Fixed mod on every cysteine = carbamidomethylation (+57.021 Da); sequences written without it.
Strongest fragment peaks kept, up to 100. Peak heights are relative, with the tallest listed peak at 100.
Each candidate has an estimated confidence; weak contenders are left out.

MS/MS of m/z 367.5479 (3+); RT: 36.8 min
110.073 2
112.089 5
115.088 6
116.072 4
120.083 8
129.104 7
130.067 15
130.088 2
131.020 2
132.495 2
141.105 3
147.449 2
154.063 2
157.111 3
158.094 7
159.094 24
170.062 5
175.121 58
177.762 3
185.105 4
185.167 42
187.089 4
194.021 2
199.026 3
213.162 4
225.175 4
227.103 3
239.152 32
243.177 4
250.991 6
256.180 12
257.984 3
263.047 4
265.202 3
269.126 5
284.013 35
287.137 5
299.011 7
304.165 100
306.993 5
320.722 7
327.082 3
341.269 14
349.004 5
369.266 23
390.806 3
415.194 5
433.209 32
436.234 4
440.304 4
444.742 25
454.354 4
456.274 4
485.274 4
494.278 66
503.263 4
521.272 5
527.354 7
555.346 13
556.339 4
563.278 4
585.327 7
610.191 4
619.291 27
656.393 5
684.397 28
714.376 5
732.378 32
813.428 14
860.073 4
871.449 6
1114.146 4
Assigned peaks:
  175.121 y1 +R
  304.165 y2 +E
  433.209 y3 +E
  619.291 y4 +W
  732.378 y5 +I
  444.742 y6++ +R
  494.278 y7++ +V
  213.162 b2 +LV
  369.266 b3 +R
  157.111 y1-H2O
  158.094 y1-NH3
  287.137 y2-NH3
  415.194 y3-H2O
  871.449 y6-NH3
  436.234 y6-NH3++
  485.274 y7-H2O++
  185.167 a2
  341.269 a3
  256.180 int. VR
  456.274 int. RIW
  555.346 int. VRIW
  112.089 immonium R-NH3
  159.094 immonium W
Top hit: LVRIWEER
Certainty: confident, 99%
Share of listed intensity explained: 63% | Cleavages seen: 7 of 7 | Taxon: Homo sapiens | Observed mass: 1099.622 Da

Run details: The biological material was derived from Homo sapiens. The protease used was trypsin. Ions fragmented via HCD.